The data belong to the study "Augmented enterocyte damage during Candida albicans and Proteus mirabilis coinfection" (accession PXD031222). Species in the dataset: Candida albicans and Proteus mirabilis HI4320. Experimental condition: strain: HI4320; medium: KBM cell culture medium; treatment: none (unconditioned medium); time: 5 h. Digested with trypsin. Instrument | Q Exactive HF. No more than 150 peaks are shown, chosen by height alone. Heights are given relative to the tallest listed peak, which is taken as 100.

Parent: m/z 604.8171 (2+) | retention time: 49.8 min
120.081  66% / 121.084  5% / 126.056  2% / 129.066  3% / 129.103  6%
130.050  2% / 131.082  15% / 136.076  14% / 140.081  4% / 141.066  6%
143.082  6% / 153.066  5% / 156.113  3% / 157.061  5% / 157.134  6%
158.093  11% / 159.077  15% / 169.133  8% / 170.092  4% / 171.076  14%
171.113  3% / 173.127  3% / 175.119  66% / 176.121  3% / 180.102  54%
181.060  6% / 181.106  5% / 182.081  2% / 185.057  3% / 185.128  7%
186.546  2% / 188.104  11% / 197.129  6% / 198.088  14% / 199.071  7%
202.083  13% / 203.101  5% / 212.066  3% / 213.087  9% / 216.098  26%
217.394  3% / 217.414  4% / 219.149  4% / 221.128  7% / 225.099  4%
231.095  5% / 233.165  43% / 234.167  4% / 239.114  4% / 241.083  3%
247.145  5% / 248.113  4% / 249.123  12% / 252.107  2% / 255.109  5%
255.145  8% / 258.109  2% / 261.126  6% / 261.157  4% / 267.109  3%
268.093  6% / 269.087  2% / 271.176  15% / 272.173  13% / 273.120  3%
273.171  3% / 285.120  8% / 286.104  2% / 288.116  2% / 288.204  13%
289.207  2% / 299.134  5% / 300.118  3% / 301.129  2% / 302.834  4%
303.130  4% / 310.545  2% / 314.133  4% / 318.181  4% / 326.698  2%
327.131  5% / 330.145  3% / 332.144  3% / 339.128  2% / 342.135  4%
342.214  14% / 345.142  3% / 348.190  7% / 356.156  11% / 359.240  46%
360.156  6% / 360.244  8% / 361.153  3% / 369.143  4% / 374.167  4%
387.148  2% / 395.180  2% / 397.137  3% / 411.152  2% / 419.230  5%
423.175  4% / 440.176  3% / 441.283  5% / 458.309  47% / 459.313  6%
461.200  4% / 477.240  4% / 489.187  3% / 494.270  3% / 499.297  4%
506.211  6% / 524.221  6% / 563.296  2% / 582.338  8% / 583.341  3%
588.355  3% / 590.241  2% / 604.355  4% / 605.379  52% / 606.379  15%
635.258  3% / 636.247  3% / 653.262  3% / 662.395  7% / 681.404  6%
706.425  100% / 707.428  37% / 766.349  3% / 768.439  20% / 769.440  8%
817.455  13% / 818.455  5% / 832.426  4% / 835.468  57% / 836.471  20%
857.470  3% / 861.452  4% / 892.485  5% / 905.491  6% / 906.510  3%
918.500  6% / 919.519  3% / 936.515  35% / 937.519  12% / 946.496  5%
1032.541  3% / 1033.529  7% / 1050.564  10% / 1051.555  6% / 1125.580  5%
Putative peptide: ASNTETFVAIR - 99%
PTMs: none; Formula: C52H85N15O18; Theoretical neutral mass: 1207.6197 Da; Bond coverage: 8 of 10; Organism: Proteus mirabilis; Observed mass: 1207.620 Da
Ions assigned: 175.119: y1, 288.204: y2, 359.240: y3, 458.309: y4, 706.425: y6, 835.468: y7, 936.515: y8, 1050.564: y9, 159.077: b2, 273.120: b3, 374.167: b4, 158.093: y1-NH3, 271.176: y2-NH3, 342.214: y3-NH3, 441.283: y4-NH3, 588.355: y5-NH3, 817.455: y7-H2O, 918.500: y8-H2O, 1032.541: y9-H2O, 1033.529: y9-NH3, 141.066: b2-H2O, 255.109: b3-H2O, 356.156: b4-H2O, 131.082: a2, 157.134: int. AI-CO, 171.113: int. VA, 185.128: int. AI, 188.104: int. NT-CO, 198.088: int. NT-H2O, 202.083: int. SN, 216.098: int. NT, 219.149: int. FV-CO, 221.128: int. TF-CO, 247.145: int. FV, 249.123: int. TF, 285.120: int. SNT-H2O, 303.130: int. SNT, 314.133: int. TET-H2O, 318.181: int. FVA, 327.131: int. NTE-H2O, 332.144: int. TET, 345.142: int. NTE, 348.190: int. TFV, 419.230: int. TFVA, 120.081: imm. F, 121.084: imm. F iso1, 176.121: y1 iso1, 289.207: y2 iso1, 360.244: y3 iso1, 459.313: y4 iso1, 707.428: y6 iso1, 818.455: y7-H2O iso1, 836.471: y7 iso1, 937.519: y8 iso1